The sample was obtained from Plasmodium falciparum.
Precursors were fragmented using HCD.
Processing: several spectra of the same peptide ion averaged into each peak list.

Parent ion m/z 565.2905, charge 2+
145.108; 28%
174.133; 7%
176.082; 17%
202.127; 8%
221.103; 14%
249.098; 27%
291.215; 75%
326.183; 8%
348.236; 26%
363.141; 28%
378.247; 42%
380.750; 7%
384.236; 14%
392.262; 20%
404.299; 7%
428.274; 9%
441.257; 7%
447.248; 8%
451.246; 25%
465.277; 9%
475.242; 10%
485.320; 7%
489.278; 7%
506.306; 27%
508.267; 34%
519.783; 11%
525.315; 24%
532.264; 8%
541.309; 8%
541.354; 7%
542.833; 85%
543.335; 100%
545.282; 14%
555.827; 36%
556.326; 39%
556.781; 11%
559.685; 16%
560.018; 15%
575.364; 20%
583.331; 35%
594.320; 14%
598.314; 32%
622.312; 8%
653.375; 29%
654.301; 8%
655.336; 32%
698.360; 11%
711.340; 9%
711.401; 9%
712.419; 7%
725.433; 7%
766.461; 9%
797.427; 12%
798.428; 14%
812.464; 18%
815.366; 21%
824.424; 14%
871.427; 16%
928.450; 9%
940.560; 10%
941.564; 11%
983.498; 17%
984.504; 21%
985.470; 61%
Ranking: {"[iTRAQ4plex]-GLC[Carbamidomethyl]FC[Carbamidomethyl]GK[iTRAQ4plex]": 0.99}
Modified residues: an iTRAQ 4-plex tag on the N-terminus, carbamidomethylation on C3, carbamidomethylation on C5 and an iTRAQ 4-plex tag on K7 | Theoretical neutral mass: 1128.5664 Da | Matched intensity: 22% | Residues the ladder does not order: none
Peak annotations:
y1	291.22
y3	508.27
y4	655.34
intact tag	145.11
y2	348.24
y5	815.37
a4	594.32
precursor-NH3^2+	556.78
b3	475.24
y6	928.45
a3	447.25
b4	622.31
a1	174.13